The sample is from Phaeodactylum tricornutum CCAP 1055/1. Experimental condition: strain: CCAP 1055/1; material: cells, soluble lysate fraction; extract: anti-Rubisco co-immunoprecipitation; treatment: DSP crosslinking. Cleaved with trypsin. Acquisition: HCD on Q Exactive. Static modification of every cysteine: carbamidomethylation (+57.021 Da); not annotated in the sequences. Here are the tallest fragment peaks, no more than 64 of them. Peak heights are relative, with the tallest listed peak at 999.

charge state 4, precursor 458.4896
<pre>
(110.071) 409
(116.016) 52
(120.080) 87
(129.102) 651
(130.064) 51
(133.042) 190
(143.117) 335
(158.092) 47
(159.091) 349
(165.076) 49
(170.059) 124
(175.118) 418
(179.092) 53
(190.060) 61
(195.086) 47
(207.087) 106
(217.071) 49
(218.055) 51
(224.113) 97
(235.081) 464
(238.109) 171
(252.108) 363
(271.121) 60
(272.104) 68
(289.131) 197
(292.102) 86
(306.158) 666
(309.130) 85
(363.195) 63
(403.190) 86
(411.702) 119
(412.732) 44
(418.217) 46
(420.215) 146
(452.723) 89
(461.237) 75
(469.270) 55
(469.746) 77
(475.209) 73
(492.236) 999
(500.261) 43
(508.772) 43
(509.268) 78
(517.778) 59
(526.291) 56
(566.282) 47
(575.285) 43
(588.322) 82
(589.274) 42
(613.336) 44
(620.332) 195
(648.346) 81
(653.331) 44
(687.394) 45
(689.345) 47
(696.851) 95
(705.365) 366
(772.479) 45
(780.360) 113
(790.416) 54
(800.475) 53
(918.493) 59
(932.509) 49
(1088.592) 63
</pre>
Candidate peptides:
- NHGINFRVICKWMR, very high, 99%
Formula: C81H127N27O18S2 | Calculated monoisotopic mass: 1829.9294 Da | Share of listed intensity explained: 69% | From protein: Ribulose bisphosphate carboxylase large chain (rbcL, Q9TK52) | Residues: 309-322 | Neutral mass: 1829.929 Da | Stretches of unproven order: N1-H2, F6-R7
Fragment ions:
<pre>
(110.071) 409 (Imm-H)
(116.016) 52 (unknown)
(120.080) 87 (Imm-F)
(129.102) 651 (unknown)
(130.064) 51 (unknown)
(133.042) 190 (Imm-C(cam))
(143.117) 335 (unknown)
(158.092) 47 (y1-NH3)
(159.091) 349 (Imm-W)
(165.076) 49 (unknown)
(170.059) 124 (unknown)
(175.118) 418 (y1)
(179.092) 53 (unknown)
(190.060) 61 (unknown)
(195.086) 47 (HG internal)
(207.087) 106 (unknown)
(217.071) 49 (unknown)
(218.055) 51 (unknown)
(224.113) 97 (a2)
(235.081) 464 (b2-NH3)
(238.109) 171 (y3-NH3^2)
(252.108) 363 (b2)
(271.121) 60 (unknown)
(272.104) 68 (unknown)
(289.131) 197 (y2-NH3)
(292.102) 86 (b3-NH3)
(306.158) 666 (y2)
(309.130) 85 (b3)
(363.195) 63 (unknown)
(403.190) 86 (unknown)
(411.702) 119 (b7-NH3^2)
(412.732) 44 (unknown)
(418.217) 46 (NFR internal)
(420.215) 146 (b7^2)
(452.723) 89 (unknown)
(461.237) 75 (b8-NH3^2)
(469.270) 55 (unknown)
(469.746) 77 (b8^2)
(475.209) 73 (y3-NH3)
(492.236) 999 (y3)
(500.261) 43 (unknown)
(508.772) 43 (unknown)
(509.268) 78 (b12^3)
(517.778) 59 (b9-NH3^2)
(526.291) 56 (b9^2)
(566.282) 47 (unknown)
(575.285) 43 (unknown)
(588.322) 82 (unknown)
(589.274) 42 (unknown)
(613.336) 44 (unknown)
(620.332) 195 (y4)
(648.346) 81 (y9^2)
(653.331) 44 (unknown)
(687.394) 45 (unknown)
(689.345) 47 (unknown)
(696.851) 95 (y10-NH3^2)
(705.365) 366 (y10^2)
(772.479) 45 (unknown)
(780.360) 113 (y5)
(790.416) 54 (y12^2)
(800.475) 53 (unknown)
(918.493) 59 (unknown)
(932.509) 49 (unknown)
(1088.592) 63 (unknown)
</pre>